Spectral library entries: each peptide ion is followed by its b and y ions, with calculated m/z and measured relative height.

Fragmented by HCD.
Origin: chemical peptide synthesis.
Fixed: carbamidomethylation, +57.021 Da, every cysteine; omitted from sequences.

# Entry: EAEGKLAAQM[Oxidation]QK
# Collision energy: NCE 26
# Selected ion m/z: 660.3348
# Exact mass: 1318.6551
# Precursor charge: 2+
(147.113;3.00) "y1"
(201.087;3.00) "b2"
(275.171;3.00) "y2"
(330.130;5.00) "b3"
(387.151;2.00) "b4"
(422.207;5.00) "y3"
(467.263;2.00) "y8++"
(495.774;15.00) "y9++"
(515.246;6.00) "b5"
(550.265;5.00) "y4"
(560.295;13.00) "y10++"
(595.814;10.00) "y11++"
(621.302;16.00) "y5"
(628.330;100.00) "b6"
(692.340;24.00) "y6"
(699.367;8.00) "b7"
(770.404;4.00) "b8"
(805.424;27.00) "y7"
(898.463;3.00) "b9"
(933.519;4.00) "y8"
(990.540;7.00) "y9"
(1045.498;2.00) "b10"
(1119.583;2.00) "y10"
(1173.557;2.00) "b11"

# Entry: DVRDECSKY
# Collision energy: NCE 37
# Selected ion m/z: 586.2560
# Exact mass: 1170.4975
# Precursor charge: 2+
(182.081;48.00) "y1"
(215.103;10.00) "b2"
(310.176;29.00) "y2"
(371.204;24.00) "b3"
(486.231;40.99) "b4"
(528.743;25.00) "y8++"
(615.273;100.00) "b5"
(775.304;87.01) "b6"
(862.336;95.02) "b7"
(990.431;39.99) "b8"

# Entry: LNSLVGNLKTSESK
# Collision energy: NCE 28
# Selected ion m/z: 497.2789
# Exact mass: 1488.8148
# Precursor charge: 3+
(147.113;4.00) "y1"
(228.134;27.00) "b2"
(234.145;23.00) "y2"
(315.166;16.00) "b3"
(450.219;3.00) "y4"
(453.748;2.00) "y8++"
(482.259;31.01) "y9++"
(531.793;77.98) "y10++"
(551.267;10.00) "y5"
(588.335;22.00) "y11++"
(631.851;100.00) "y12++"
(679.362;7.00) "y6"
(688.873;42.99) "y13++"
(792.446;4.00) "y7"
(906.489;4.00) "y8"
(963.511;24.00) "y9"
(1062.579;12.00) "y10"

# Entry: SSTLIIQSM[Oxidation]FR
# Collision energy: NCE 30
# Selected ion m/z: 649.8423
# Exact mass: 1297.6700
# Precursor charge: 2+
(175.071;2.00) "b2"
(175.119;4.00) "y1"
(276.119;16.00) "b3"
(322.187;5.00) "y2"
(389.203;33.01) "b4"
(399.202;3.00) "y6++"
(455.744;2.00) "y7++"
(469.223;5.00) "y3"
(502.287;14.00) "b5"
(556.255;24.00) "y4"
(615.371;2.00) "b6"
(684.313;45.00) "y5"
(797.397;100.00) "y6"
(910.482;52.00) "y7"
(1023.566;12.00) "y8"
(1124.613;3.00) "y9"

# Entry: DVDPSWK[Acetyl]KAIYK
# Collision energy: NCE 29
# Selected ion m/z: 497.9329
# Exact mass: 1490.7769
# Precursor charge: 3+
(147.113;6.00) "y1"
(215.103;18.01) "b2"
(310.176;11.00) "y2"
(330.130;3.00) "b3"
(423.260;2.00) "y3"
(489.792;6.00) "y7++"
(494.297;4.00) "y4"
(533.308;13.00) "y8++"
(581.835;100.00) "y9++"
(622.392;4.00) "y5"
(639.348;34.01) "y10++"
(792.498;6.00) "y6"
(978.577;5.00) "y7"
(1065.609;5.00) "y8"

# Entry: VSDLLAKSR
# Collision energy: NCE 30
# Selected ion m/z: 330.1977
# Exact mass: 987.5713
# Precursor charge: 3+
(175.119;11.00) "y1"
(187.108;2.00) "b2"
(231.145;3.00) "y4++"
(262.151;10.00) "y2"
(287.687;15.00) "y5++"
(302.135;1.00) "b3"
(344.229;17.00) "y6++"
(390.246;25.00) "y3"
(401.743;9.00) "y7++"
(445.259;18.01) "y8++"
(461.283;100.00) "y4"
(574.367;66.99) "y5"
(687.451;16.00) "y6"
(802.478;3.00) "y7"

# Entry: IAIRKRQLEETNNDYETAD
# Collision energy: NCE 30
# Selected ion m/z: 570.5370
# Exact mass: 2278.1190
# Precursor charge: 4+
(134.045;75.98) "y1"
(185.128;3.00) "b2"
(205.082;21.00) "y2"
(306.130;4.00) "y3"
(413.251;2.00) "b10+++"
(446.933;2.00) "b11+++"
(484.948;3.00) "b12+++"
(490.330;2.00) "b8++"
(522.962;6.00) "b13+++"
(554.851;5.00) "b9++"
(561.304;46.00) "b14+++"
(615.659;3.00) "b15+++"
(619.372;11.00) "b10++"
(658.673;3.00) "b16+++"
(669.896;9.00) "b11++"
(692.355;6.00) "b17+++"
(726.918;26.00) "b12++"
(783.939;13.00) "b13++"
(841.453;100.00) "b14++"
(922.984;30.00) "b15++"
(987.506;25.00) "b16++"
(1038.029;3.00) "b17++"

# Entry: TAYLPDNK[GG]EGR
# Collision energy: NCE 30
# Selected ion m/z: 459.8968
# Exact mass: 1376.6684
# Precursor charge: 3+
(173.092;21.00) "b2"
(175.119;4.00) "y1"
(232.140;12.00) "y2"
(302.164;1.00) "y4++"
(336.155;12.00) "b3"
(359.186;2.00) "y5++"
(361.183;13.00) "y3"
(449.239;2.00) "b4"
(465.225;100.00) "y7++"
(521.767;11.00) "y8++"
(603.321;6.00) "y4"
(717.364;13.00) "y5"
(832.391;15.00) "y6"
(929.444;49.00) "y7"

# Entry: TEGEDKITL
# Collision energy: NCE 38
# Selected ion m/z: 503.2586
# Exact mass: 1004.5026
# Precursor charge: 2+
(132.102;43.99) "y1"
(231.098;100.00) "b2"
(233.150;54.98) "y2"
(288.119;17.00) "b3"
(346.234;2.00) "y3"
(417.162;7.00) "b4"
(474.329;10.00) "y4"
(532.189;9.00) "b5"
(589.356;8.00) "y5"
(660.284;6.00) "b6"
(718.398;1.00) "y6"
(773.368;13.00) "b7"
(775.420;10.00) "y7"
(874.415;2.00) "b8"
(904.462;1.00) "y8"

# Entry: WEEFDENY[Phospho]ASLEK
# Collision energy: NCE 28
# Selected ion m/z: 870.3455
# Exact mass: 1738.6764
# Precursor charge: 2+
(147.113;16.00) "y1"
(276.155;12.00) "y2"
(316.129;81.98) "b2"
(445.172;52.00) "b3"
(476.271;39.99) "y4"
(547.309;32.01) "y5"
(790.338;14.00) "y6"
(904.381;62.01) "y7"
(1033.424;16.00) "y8"
(1148.451;100.00) "y9"
(1295.519;60.01) "y10"
(1424.562;41.99) "y11"

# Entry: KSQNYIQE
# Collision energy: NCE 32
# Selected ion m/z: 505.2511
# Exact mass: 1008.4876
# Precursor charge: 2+
(148.060;58.98) "y1"
(216.134;3.00) "b2"
(229.622;3.00) "b4++"
(276.119;37.99) "y2"
(311.153;5.00) "b5++"
(344.193;7.00) "b3"
(389.203;3.00) "y3"
(458.236;37.99) "b4"
(621.299;100.00) "b5"
(734.383;75.98) "b6"
(862.442;14.00) "b7"